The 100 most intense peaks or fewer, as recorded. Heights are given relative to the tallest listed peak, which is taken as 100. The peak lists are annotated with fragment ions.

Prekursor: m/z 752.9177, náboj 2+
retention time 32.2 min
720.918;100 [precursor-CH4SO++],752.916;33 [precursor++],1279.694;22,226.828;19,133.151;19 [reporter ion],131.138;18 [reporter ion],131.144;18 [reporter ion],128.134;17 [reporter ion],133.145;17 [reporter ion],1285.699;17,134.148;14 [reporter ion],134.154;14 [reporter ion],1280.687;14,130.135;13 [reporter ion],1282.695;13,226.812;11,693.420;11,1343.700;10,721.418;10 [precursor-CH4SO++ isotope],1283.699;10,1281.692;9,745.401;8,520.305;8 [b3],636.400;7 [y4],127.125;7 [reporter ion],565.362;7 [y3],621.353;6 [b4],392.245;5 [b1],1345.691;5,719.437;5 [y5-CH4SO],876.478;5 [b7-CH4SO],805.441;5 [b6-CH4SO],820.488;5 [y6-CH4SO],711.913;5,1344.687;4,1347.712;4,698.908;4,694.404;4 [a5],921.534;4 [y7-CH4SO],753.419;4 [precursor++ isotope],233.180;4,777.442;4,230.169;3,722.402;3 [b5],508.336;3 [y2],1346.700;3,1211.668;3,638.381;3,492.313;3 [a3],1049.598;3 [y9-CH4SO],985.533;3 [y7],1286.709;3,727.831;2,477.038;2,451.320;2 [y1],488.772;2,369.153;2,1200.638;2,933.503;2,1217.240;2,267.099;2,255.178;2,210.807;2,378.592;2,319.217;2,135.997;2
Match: [TMTpro]-SGATTM[Oxidation]AGGK[TMTpro] 90%
Modified residues: a TMTpro tag on the N-terminus, oxidation on M6 and a TMTpro tag on K10; Calculated mass: 1503.8212 Da; Matched intensity: 63%; Bonds covered: 8 of 9; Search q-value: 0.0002; Observed mass: 1503.821 Da

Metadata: The proteins underwent trypsin digestion. Source instrument: Orbitrap Fusion Lumos.